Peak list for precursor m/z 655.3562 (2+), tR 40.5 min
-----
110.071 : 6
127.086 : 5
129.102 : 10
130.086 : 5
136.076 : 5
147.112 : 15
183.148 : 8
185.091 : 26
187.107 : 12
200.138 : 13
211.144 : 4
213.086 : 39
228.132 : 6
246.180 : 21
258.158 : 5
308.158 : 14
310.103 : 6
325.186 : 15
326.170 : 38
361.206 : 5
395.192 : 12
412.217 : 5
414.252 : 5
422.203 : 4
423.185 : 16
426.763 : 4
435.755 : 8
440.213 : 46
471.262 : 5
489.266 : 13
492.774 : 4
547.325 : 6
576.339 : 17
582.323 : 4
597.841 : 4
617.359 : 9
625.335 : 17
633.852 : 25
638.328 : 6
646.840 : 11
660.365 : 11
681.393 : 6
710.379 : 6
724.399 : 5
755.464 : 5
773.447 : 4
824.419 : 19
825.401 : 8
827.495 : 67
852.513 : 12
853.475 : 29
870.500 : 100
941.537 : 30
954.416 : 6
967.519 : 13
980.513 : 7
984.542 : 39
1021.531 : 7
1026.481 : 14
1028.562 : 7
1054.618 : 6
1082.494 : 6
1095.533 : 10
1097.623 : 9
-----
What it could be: {"DPLNPIK[Carbamyl]QDVK": "90%"}
Modified residues: carbamylation on K7; Precursor mass error: -4.5 ppm; Bond coverage: 10 of 10; Protein match: Inorganic pyrophosphatase (PPA1, Q15181); Residues: 64-74; Observed mass: 1308.698 Da
Marked peaks: [(129.102, "y_1-H2O"), (130.086, "y_1-NH3"), (147.112, "y_1"), (183.148, "PL-CO internal"), (185.091, "a_2"), (200.138, "LN-CO internal"), (211.144, "PL internal"), (213.086, "b_2"), (228.132, "LN internal"), (246.180, "y_2"), (308.158, "b_3-H2O"), (325.186, "PLN internal"), (326.170, "b_3"), (361.206, "y_3"), (412.217, "a_4"), (422.203, "b_4-H2O"), (423.185, "b_4-NH3"), (435.755, "y_7++"), (440.213, "b_4"), (489.266, "y_4"), (492.774, "y_8++"), (597.841, "y_10++"), (646.840, "precursor-NH3++"), (660.365, "y_5"), (724.399, "PIK[Carbamyl]QDV internal"), (773.447, "y_6"), (853.475, "y_7-NH3"), (870.500, "y_7"), (967.519, "y_8-NH3"), (984.542, "y_8"), (1097.623, "y_9")]

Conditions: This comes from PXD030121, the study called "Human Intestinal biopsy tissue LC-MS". The biological material was derived from Homo sapiens. Sample conditions: material: colon biopsy tissue; clinical group: severe ulcerative colitis; treatment: none (no infliximab history). Digestion was done with trypsin. Acquisition: HCD on Orbitrap Exploris 480.